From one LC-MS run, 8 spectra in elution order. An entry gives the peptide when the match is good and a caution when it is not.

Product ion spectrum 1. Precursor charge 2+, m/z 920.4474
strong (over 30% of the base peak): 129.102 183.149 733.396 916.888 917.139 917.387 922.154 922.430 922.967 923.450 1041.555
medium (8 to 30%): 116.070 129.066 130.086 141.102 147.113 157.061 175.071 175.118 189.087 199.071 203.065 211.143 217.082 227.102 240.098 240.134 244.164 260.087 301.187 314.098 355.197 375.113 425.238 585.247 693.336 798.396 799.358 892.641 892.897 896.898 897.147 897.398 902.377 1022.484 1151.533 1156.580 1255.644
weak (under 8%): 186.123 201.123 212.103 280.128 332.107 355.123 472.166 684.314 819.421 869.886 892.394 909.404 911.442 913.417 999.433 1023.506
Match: SDGDPIVDPEKEK(cam)EPK
How sure: 30%
Competing matches: SDGDPIVDPEK(cam)EKEPK, probability 25%; SDGDPIVDPEKE(cam)KEPK, probability 10%; SDGDPIVDPE(cam)KEKEPK, probability 5%
Positional isomers that this scan does not fully resolve.
Neutral mass: 1838.880 Da
Fragment assignments (first sequence):
129.102  y1-H2O
1041.555  y8
733.396  y12²⁺
244.164  y2
203.065  b2
585.247  b6
425.238  internal DPIV
375.113  b4
1156.580  y9
175.071  a2
355.197  y3-H2O
1255.644  y10
798.396  internal PEKEK(cam)E
147.113  y1
130.086  y1-NH3
260.087  b3
911.442  precursor-H2O²⁺
819.421  y14²⁺
472.166  b5
684.314  b7

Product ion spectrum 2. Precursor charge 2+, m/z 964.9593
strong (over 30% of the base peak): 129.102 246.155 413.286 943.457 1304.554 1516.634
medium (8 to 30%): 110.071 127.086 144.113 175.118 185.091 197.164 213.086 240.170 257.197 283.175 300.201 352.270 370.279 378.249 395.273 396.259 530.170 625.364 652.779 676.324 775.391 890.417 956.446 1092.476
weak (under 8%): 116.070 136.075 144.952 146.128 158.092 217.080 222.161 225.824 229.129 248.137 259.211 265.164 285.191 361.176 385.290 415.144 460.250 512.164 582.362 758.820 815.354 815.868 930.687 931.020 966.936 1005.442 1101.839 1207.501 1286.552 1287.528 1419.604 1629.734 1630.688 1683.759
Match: KK(carb)IPDPDSDDVSEVDAR
How sure: 60%
Competing matches: (carb)-KKIPDPDSDDVSEVDAR, probability 20%; K(carb)KIPDPDSDDVSEVDAR, probability 10%
Positional isomers that this scan does not fully resolve.
Neutral mass: 1927.904 Da
Fragment assignments (first sequence):
246.155  y2
1304.554  y12
1516.634  y14
413.286  b3
283.175  b2-NH3
175.118  y1
1092.476  y10
956.446  precursor-NH3²⁺
775.391  y7
396.259  b3-NH3
890.417  y8
213.086  internal PD
625.364  b5
257.197  internal K(carb)I-CO
530.170  internal PDSDD
300.201  b2
395.273  b3-H2O
185.091  internal PD-CO
652.779  y12²⁺
676.324  y6
158.092  y1-NH3
460.250  y4
285.191  internal K(carb)I
758.820  y14²⁺
415.144  internal DPDS
229.129  y2-NH3
815.354  y15²⁺
1286.552  y12-H2O
385.290  a3
217.080  internal SE
1005.442  y9
1287.528  y12-NH3
1207.501  y11
1683.759  b15

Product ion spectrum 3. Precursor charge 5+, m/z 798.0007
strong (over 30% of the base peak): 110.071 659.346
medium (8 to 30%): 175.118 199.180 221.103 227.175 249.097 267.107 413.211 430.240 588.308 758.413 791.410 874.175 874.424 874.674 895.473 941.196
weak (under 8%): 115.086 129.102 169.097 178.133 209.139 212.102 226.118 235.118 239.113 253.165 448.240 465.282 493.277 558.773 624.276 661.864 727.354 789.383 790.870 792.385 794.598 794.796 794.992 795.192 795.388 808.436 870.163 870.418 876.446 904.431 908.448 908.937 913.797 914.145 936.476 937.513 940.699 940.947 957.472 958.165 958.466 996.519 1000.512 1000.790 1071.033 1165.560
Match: LIEHPSSSHQMLSEIRPQAIEQVQTQTHVASAPASR plus a sodium ion in place of a proton (+21.982 Da), site not determined
How sure: 40%
Neutral mass: 3984.967 Da
Fragment assignments:
110.071  immonium H
659.346  y7
199.180  a2
758.413  y8
588.308  y6
175.118  y1
267.107  internal EH
895.473  y9
430.240  y4
221.103  internal TH-H2O
227.175  b2
249.097  internal EH-H2O
413.211  y4-NH3
239.113  internal TH
493.277  b4
794.992  precursor-NH3⁵⁺+2i
794.796  precursor-NH3⁵⁺+i
996.519  y10
795.192  precursor-NH3⁵⁺+3i
794.598  precursor-NH3⁵⁺
448.240  y9²⁺
235.118  internal HP
465.282  a4
913.797  y25³⁺
558.773  b10²⁺
226.118  internal PQ
1071.033  y20²⁺
624.276  internal PSSSHQ
169.097  internal AP

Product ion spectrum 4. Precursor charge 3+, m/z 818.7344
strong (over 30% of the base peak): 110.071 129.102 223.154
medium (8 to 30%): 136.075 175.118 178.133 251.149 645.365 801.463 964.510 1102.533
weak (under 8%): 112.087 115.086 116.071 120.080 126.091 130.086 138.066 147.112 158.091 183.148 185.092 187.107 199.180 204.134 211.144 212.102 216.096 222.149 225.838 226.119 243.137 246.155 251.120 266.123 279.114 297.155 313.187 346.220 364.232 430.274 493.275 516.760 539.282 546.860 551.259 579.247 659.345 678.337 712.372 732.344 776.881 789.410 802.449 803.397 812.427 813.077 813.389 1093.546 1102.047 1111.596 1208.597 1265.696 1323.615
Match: HIIEN(-nh3)AKQDVDDEYGVSQALAR
How sure: 60%
Competing matches: HIIENAKQ(-nh3)DVDDEYGVSQALAR, probability 10%
Positional isomers that this scan does not fully resolve.
Neutral mass: 2453.181 Da
Fragment assignments (first sequence):
110.071  immonium H
223.154  a2
251.149  b2
175.118  y1
801.463  y8
645.365  y6
136.075  immonium Y
964.510  y9
1102.533  y20²⁺
346.220  b3-H2O
158.091  y1-NH3
1093.546  y10
297.155  internal N(-nh3)AK
112.087  immonium R-NH3
1323.615  y12
216.096  internal SQ
313.187  internal QAL
364.232  b3
187.107  internal VS
246.155  y2
789.410  b7
430.274  y4
493.275  b4
516.760  b9²⁺
1208.597  y11

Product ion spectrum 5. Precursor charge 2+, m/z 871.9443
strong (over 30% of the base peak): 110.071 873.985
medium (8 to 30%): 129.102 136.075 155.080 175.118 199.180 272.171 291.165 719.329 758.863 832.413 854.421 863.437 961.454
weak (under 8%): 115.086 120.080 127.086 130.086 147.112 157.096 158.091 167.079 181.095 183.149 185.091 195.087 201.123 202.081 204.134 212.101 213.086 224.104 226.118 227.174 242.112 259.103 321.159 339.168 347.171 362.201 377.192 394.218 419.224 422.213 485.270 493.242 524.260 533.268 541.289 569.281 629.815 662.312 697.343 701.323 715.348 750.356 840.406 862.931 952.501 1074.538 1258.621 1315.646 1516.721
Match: LISNGPSLELGENGASGK
How sure: 99%
Chemical formula: C73H123N21O28
Matched intensity: 36%
Neutral mass: 1741.874 Da
Residues whose order the peaks leave open: P6-S7
Fragment assignments:
199.180  a2
863.437  precursor-NH3²⁺
719.329  y8
758.863  y16²⁺
832.413  y9
129.102  y1-H2O
961.454  y10
291.165  y3
1258.621  y13
227.174  b2
204.134  y2
1315.646  y14
533.268  y6
419.224  y5
715.348  y15²⁺
147.112  y1
1516.721  y16
242.112  internal GPS
224.104  internal GPS-H2O
1074.538  y11
485.270  b5
130.086  y1-NH3
259.103  internal SNG
662.312  y7
701.323  y8-H2O
750.356  y16-NH3²⁺
629.815  y13²⁺
362.201  y4

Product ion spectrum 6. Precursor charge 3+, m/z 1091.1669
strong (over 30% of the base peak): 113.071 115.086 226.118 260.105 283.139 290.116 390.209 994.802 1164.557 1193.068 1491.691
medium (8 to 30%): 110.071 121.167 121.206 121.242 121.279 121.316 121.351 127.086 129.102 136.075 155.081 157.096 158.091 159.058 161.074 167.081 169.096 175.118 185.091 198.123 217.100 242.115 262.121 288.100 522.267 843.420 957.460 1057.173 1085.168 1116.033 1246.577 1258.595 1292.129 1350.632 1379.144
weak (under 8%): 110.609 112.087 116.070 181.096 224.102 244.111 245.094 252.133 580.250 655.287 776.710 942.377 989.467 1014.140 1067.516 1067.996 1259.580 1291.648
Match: (cam)-MTPQGPSMGPPGYGGNPSVRPGLAQSGMDQSR
How sure: 25%
Competing matches: M(cam)TPQGPSMGPPGYGGNPSVRPGLAQSGMDQSR, probability 10%
Positional isomers that this scan does not fully resolve.
Neutral mass: 3270.479 Da
Fragment assignments (first sequence):
994.802  y30³⁺
390.209  y3
1491.691  y30²⁺
1193.068  y24²⁺
1164.557  y23²⁺
283.139  internal PQG
290.116  b2
175.118  y1
1379.144  y28²⁺
161.074  a1
1350.632  y27²⁺
1246.577  y12
957.460  y19²⁺
843.420  y16²⁺
136.075  immonium Y
1085.168  precursor-H2O³⁺
262.121  a2
1116.033  y22²⁺
158.091  y1-NH3
1258.595  y25²⁺
242.115  internal GPS
1067.516  y21²⁺
252.133  internal GPP
112.087  immonium R-NH3
224.102  internal GPS-H2O

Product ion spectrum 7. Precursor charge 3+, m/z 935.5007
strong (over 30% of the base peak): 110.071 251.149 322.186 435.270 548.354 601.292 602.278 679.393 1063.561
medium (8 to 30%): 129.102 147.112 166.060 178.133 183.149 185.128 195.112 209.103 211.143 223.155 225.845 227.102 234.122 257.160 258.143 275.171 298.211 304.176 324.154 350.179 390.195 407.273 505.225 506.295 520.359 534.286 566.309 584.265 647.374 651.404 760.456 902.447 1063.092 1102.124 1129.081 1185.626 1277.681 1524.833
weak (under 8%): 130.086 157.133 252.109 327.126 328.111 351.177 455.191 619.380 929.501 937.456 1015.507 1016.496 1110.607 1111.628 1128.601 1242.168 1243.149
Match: LHALLMPPEPIIINHVISVDPN(deam)DQK
How sure: 85%
Chemical formula: C127H206N32O37S
Matched intensity: 79%
Neutral mass: 2803.480 Da
Residues whose order the peaks leave open: L1-H2, P7-V16, I17-D20
Fragment assignments:
322.186  b3
251.149  b2
1063.561  y19²⁺
679.393  b6
602.278  y5
110.071  immonium H
548.354  b5
435.270  b4
1129.081  y20²⁺
324.154  internal PPE
258.143  y2-NH3
275.171  y2
209.103  internal HA
223.155  a2
304.176  b3-H2O
647.374  internal PPEPII
1102.124  b20²⁺
257.160  y2-H2O
584.265  y5-H2O
407.273  a4
1185.626  y21²⁺
183.149  internal PI-CO
129.102  y1-H2O
390.195  y3
1277.681  y23²⁺
227.102  internal PE
211.143  internal PI
520.359  a5
298.211  internal ALL
185.128  internal AL
651.404  a6
505.225  y4
195.112  internal PP
147.112  y1
328.111  internal DPN(deam)
1242.168  y22²⁺
1016.496  y9
351.177  internal NHV
252.109  internal NH
929.501  precursor-H2O³⁺
157.133  internal AL-CO
130.086  y1-NH3

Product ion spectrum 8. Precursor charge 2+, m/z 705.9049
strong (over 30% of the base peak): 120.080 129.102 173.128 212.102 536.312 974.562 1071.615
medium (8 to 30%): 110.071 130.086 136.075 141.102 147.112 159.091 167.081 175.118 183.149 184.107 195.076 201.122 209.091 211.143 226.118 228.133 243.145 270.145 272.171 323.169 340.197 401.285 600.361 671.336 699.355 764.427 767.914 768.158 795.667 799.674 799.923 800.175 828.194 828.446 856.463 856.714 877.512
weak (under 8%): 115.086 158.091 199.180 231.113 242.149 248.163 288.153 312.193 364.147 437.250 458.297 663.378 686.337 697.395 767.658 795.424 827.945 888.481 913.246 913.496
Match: PNKPPLTFDIIR
How sure: 99%
Chemical formula: C66H107N17O17
Matched intensity: 48%
Neutral mass: 1409.795 Da
Residues whose order the peaks leave open: P1-N2, F8-D9
Fragment assignments:
1071.615  y9
212.102  b2
120.080  immonium F
974.562  y8
536.312  y9²⁺
175.118  y1
340.197  b3
401.285  y3
183.149  internal PL-CO
243.145  internal NK
184.107  a2
211.143  internal PL
323.169  b3-NH3
764.427  y6
671.336  internal PPLTFD
195.076  b2-NH3
877.512  y7
600.361  y10²⁺
663.378  y5
158.091  y1-NH3
312.193  internal PLT
697.395  precursor-NH3²⁺
437.250  b4
364.147  internal TFD

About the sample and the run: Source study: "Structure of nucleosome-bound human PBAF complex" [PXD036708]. The sample was prepared from Homo sapiens. Recorded for this sample: strain: Expi293F; material: purified recombinant PBAF complex bound to acetylated nucleosome; treatment: DSS cross-linking with ADP-BeF3. The proteins had been digested by trypsin. Acquired on Q Exactive with HCD.